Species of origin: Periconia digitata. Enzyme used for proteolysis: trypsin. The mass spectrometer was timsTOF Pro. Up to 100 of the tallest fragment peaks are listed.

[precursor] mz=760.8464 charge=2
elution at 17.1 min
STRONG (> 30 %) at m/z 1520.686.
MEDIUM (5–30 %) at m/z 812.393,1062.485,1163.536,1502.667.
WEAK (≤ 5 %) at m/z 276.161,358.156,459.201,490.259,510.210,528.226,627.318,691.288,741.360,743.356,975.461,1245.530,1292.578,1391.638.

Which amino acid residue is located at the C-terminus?
Arginine [R].

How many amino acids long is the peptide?
Peptide length = 13 residues.

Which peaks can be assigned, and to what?
mz,ion
276.16,y2+ +TR
490.26,y4+ +VD
627.32,y5+ +H
741.36,y6+ +N
812.39,y7+ +A
975.46,y8+ +Y
1062.49,y9+ +S
1163.54,y10+ +T
1292.58,y11+ +E
1391.64,y12+ +V
358.16,b3+ +[+42.0106]-SVE
459.20,b4+ +T
1245.53,b11+
528.23,b5-H2O+
691.29,b6-H2O+
1520.69,parent+

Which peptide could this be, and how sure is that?
[+42.0106]-SVETSYANHVDTR
Confidence in the match: secure, 99%
Other possibilities: none in contention

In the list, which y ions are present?
y2, y4, y5, y6, y7, y8, y9, y10, y11 and y12.